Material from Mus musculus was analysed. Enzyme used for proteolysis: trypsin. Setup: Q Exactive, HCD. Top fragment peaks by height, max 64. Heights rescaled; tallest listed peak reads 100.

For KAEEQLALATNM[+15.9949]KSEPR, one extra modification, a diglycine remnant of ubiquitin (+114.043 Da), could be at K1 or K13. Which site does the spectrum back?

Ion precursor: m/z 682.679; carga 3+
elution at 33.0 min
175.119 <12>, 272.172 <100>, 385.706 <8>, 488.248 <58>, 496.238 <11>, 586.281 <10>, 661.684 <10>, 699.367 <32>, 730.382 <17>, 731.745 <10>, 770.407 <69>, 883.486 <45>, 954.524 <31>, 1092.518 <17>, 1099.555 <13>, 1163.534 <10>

Localized to K13: KAEEQLALATNM[+15.9949]K[+114.0429]SEPR. b6 at 699.367, b7 at 770.407 and b8 at 883.486: consistent with K13, not with K1.

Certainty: firm
Peak annotations: y1 = 175.12; y2 = 272.17; b7++ = 385.71; y4 = 488.25; y7++ = 496.24; b5 = 586.28; b6 = 699.37; y5 = 730.38; b7 = 770.41; b8 = 883.49; b9 = 954.52; y8 = 1092.52; y9-CH4SO = 1099.56; y9 = 1163.53